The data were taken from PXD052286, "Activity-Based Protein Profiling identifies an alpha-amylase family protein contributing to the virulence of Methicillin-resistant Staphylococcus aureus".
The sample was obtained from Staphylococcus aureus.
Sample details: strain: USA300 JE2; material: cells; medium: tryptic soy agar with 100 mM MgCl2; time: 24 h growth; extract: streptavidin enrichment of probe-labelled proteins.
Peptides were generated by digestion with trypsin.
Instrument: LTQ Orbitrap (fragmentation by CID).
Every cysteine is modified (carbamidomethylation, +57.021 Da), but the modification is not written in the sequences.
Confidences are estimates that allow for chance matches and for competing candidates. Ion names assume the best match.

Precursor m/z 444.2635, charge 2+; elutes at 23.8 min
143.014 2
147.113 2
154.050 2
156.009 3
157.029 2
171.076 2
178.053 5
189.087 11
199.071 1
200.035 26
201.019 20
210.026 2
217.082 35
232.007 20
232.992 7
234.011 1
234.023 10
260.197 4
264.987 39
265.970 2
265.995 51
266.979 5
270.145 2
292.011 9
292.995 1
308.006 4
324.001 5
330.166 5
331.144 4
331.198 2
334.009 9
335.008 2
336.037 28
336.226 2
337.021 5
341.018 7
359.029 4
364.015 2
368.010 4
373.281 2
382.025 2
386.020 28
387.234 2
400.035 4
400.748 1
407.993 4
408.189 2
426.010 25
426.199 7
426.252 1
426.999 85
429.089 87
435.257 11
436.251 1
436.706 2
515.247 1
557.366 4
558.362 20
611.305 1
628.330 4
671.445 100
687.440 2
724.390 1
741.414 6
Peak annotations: 147.113 -> y1 | 189.087 -> a2 | 199.071 -> b2-18 | 217.082 -> b2 | 260.197 -> y2 | 330.166 -> b3 | 336.226 -> y6(2+) | 373.281 -> y3 | 400.748 -> y7(2+) | 426.199 -> b4-18 | 435.257 -> parent-18(2+) | 515.247 -> b5 | 558.362 -> y5 | 611.305 -> b6-17 | 628.330 -> b6 | 671.445 -> y6 | 724.390 -> b7-17 | 741.414 -> b7
Peptide matches:
- SEINAIIK (prob. 98%)
Molecular formula: C39H70N10O13
Precursor mass error: +0.1 ppm
Precursor neutral mass: 886.512 Da
Residues whose order the peaks leave open: N4-A5